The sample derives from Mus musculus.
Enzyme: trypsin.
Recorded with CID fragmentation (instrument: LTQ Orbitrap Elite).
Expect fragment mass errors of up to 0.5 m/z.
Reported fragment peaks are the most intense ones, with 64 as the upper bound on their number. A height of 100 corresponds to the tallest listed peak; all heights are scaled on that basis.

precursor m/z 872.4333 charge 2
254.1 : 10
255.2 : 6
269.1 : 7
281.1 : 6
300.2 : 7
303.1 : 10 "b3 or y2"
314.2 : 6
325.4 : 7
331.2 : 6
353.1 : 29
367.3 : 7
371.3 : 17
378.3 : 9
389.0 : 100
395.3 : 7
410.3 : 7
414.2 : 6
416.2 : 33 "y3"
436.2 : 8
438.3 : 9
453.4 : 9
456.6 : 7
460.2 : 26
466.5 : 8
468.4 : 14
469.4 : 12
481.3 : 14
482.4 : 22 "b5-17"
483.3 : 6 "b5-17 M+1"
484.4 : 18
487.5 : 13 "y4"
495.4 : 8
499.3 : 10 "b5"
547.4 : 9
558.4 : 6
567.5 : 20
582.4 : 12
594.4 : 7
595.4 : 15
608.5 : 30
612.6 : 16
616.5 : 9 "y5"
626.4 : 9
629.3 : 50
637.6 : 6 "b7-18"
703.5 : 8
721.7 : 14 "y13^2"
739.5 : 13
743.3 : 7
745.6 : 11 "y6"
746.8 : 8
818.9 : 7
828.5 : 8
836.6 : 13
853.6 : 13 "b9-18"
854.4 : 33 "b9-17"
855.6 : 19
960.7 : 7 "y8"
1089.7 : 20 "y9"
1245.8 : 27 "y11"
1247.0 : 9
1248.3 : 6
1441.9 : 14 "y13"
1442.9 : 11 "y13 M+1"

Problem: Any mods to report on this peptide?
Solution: No, none.

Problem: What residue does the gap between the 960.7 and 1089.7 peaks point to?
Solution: Subtraction gives 129.0, which matches the residue mass of glutamate (E) (129.0).

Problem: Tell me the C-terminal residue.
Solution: R (arginine).

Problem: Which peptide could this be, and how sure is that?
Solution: NSTPVGVESQEEALQR
Confidence: 99%
Not ruled out: n/a